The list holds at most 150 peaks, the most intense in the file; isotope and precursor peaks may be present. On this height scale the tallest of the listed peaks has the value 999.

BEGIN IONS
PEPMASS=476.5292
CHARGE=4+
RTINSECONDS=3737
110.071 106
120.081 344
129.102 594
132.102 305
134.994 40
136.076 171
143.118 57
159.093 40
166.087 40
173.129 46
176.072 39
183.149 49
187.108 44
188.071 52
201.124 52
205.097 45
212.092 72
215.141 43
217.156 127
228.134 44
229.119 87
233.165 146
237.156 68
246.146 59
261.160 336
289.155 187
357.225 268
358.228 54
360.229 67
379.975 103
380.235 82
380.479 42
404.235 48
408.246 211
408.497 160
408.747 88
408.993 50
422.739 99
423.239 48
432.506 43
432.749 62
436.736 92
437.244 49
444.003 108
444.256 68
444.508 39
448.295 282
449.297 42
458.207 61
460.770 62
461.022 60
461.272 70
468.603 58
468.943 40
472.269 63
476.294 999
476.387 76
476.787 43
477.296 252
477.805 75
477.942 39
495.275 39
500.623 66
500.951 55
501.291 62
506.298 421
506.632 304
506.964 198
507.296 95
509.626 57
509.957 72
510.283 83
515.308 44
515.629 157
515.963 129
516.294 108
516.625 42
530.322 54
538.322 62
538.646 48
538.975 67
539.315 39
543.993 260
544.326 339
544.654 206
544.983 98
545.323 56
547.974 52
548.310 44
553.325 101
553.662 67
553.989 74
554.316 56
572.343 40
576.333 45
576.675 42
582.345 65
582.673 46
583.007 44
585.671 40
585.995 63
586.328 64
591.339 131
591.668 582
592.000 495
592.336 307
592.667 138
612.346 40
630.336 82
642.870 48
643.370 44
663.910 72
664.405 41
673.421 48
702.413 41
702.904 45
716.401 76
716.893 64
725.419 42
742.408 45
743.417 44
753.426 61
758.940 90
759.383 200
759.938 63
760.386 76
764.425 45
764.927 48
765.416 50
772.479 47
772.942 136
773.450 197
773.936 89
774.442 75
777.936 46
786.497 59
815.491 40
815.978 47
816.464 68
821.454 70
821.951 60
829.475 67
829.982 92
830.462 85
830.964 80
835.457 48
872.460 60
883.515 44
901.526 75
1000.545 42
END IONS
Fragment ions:
y1	132.102
y2	246.146
b4	501.291
b5	630.336
b6	759.383
b7	872.460
b7^2	436.736
b8	1000.545
b10^2	642.870
b11^2	716.401
b12^2	772.942
b12^3	515.629
b13^2	829.475
b13^3	553.325
b14^3	591.339
y2-H2O	228.134
y2-NH3	229.119
b12-NH3^2	764.425
p-NH3^4	472.269
immonium F	120.081
b12^3 isotope	515.963
b12^3 2nd isotope	516.294
b12^3 3rd isotope	516.625
b13^3 isotope	553.662
b10^2 isotope	643.370
b6 isotope	760.386
b12-NH3^2 isotope	764.927
b12^2 isotope	773.450
b13^2 isotope	829.982
Match: RKCLEELQKRFILNL (prob. 0.98)
Molecular formula: C85H147N25O22S
Calculated mass: 1902.0873 Da
Error: +0.2 ppm
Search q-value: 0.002
Protein's organism: Homo sapiens
Precursor neutral mass: 1902.088 Da
Residues whose order the peaks leave open: R1-L4, K9-R10

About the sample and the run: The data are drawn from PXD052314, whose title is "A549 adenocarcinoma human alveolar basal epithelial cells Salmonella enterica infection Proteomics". The study covers Escherichia coli and Homo sapiens. Experimental condition: strain: A549; material: cells. Keep in mind that nobody digested this sample with a protease before measuring it. The instrument was Orbitrap Exploris 480, and the fragmentation method was HCD.